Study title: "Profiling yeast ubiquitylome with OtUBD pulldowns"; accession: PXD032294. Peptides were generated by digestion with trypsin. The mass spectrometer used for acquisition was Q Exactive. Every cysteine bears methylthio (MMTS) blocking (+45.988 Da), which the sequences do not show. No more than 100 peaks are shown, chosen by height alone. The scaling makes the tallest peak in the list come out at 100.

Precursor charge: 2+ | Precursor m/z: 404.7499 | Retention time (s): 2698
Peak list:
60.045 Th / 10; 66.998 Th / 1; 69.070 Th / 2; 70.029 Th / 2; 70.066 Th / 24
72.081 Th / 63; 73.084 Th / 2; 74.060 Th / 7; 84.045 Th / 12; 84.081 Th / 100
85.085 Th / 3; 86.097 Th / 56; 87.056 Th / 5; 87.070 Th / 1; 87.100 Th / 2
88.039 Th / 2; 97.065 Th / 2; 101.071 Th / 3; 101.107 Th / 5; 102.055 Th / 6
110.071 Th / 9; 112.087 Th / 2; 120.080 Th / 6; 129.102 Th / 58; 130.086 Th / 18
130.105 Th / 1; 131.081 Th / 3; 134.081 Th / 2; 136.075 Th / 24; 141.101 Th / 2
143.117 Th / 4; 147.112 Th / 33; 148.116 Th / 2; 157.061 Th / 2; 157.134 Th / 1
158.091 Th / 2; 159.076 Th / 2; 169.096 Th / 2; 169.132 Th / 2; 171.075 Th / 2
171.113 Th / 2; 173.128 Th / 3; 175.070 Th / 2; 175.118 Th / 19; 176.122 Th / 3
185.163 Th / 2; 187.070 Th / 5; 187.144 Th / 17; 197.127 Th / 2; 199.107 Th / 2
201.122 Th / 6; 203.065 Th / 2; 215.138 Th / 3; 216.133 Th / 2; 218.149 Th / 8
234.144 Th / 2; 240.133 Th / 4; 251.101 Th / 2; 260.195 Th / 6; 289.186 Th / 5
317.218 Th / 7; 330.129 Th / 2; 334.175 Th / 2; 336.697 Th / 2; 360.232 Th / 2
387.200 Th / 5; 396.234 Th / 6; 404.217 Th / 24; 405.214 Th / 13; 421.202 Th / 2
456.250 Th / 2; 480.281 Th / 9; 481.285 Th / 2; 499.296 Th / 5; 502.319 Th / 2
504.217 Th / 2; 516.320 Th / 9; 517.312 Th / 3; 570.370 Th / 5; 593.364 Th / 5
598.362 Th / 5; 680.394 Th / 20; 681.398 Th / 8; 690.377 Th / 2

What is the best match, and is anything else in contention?
1. KSLYGLK (confidence 0.98)

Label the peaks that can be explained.
mz,ion
147.112,y1
260.195,y2
317.218,y3
480.281,y4
593.364,y5
680.394,y6
216.133,b2
129.102,y1-H2O
130.086,y1-NH3
199.107,b2-NH3
101.107,a1
396.234,precursor-NH3²⁺
334.175,LYG internal
60.045,imm S
84.081,imm K-NH3
86.097,imm L/I
136.075,imm Y
85.085,imm K-NH3+i
87.100,imm L/I+i
130.105,y1-H2O+i
148.116,y1+i
481.285,y4+i
681.398,y6+i

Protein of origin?
Transposon Ty1-DR6 Gag-Pol polyprotein (TY1B-DR6, P0C2I3), residues 1379 to 1385; it is shared, with other genes numbering 38.